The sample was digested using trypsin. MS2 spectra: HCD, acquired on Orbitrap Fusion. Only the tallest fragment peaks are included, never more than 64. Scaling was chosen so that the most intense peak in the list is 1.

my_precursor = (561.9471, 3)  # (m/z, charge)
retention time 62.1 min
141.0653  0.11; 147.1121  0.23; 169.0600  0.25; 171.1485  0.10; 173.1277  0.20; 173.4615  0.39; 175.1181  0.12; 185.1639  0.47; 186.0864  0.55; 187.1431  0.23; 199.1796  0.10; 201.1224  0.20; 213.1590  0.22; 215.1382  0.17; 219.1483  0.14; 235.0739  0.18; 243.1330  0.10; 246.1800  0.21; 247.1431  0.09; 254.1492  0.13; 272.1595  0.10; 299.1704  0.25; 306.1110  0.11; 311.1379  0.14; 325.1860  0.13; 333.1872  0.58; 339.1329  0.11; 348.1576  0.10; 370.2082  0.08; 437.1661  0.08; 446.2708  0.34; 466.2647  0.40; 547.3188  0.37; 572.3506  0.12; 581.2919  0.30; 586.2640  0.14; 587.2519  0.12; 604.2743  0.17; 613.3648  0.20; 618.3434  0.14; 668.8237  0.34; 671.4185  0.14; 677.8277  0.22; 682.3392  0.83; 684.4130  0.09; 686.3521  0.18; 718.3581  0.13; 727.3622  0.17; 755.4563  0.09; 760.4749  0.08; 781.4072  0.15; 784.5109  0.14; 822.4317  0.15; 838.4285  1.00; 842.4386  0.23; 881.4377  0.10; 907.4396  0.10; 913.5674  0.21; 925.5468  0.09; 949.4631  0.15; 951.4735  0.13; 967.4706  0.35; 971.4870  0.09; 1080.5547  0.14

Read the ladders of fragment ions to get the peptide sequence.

The 3+ precursor at m/z 561.9471 corresponds to a neutral mass of 1682.819 Da.

Series: y; read from: C-terminus; start: water plus a proton (19.018):
y1 147.1121: +128.0943 = K
y2 246.1800: +99.0679 = V
y4 466.2647: +220.0847 = a gap that fits G + Y (order open)
y5 581.2919: +115.0272 = D
y6 682.3392: +101.0473 = T
y7 781.4072: +99.0680 = V
y8 838.4285: +57.0213 = G
y9 967.4706: +129.0421 = E
y10 1080.5547: +113.0841 = L/I
Intact peptide (MH+) less the final y ion: 603.27 = a gap that this step does not resolve

The b ladder begins at 1.007 (a proton) and is read from the N-terminus:
b2 186.0864: +185.0791 = a gap that fits A + N, or G + Q (order open)
b3 299.1704: +113.0840 = L/I
b4 370.2082: +71.0378 = A
b6 604.2743: +234.0661 = a gap that fits M(+15.99) + S (order open)

That gives {185.0791}LA{234.0661}LEGVTD{220.0847}VK; these steps do not settle the rest. Read L as L or I.

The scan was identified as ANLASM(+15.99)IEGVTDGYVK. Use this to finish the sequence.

The gap of 185.0791 is AN, calculated 185.080.
The gap of 234.0661 is SM(+15.99), calculated 234.067.
The gap of 220.0847 is GY, calculated 220.085.
Calculated mass 1682.819 Da; observed 1682.819 Da.

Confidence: confident, 99%
Fragment matches: 838.4285 = y8, 682.3392 = y6, 186.0864 = b2, 466.2647 = y4, 967.4706 = y9, 581.2919 = y5, 169.0600 = b2-NH3, 299.1704 = b3, 147.1121 = y1, 246.1800 = y2, 604.2743 = b6, 949.4631 = y9-H2O, 781.4072 = y7, 586.2640 = b6-H2O, 1080.5547 = y10, 254.1492 = int(LAS-H2O), 587.2519 = b6-NH3, 306.1110 = int(ASM(+15.99)), 348.1576 = int(SM(+15.99)I), 272.1595 = int(LAS), 370.2082 = b4, 437.1661 = int(TDGY)